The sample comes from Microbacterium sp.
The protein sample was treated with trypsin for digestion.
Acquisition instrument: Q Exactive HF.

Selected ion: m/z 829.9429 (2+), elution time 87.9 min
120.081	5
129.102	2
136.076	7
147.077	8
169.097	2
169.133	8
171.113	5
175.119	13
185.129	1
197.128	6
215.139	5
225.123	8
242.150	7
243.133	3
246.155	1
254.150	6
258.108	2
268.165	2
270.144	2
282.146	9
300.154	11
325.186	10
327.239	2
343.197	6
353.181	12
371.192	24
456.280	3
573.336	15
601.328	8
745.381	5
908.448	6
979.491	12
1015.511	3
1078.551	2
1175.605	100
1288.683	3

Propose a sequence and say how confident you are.
ELGAIPVAYGDGLLDR, 85%; ELGALPVAYGDGLLDR, 10%
Mass alone cannot separate the I and L versions.

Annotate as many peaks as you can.
136.076 imm. Y, 169.133 internal-PV-CO, 171.113 internal-LG, 175.119 y1, 185.129 internal-AI, 197.128 internal-PV, 215.139 a2, 225.123 b2-H2O, 242.150 internal-LGA, 243.133 b2, 268.165 internal-PVA, 282.146 b3-H2O, 300.154 b3, 343.197 a4, 353.181 b4-H2O, 371.192 b4, 573.336 y5, 745.381 y7, 908.448 y8, 979.491 y9, 1078.551 y10, 1175.605 y11, 1288.683 y12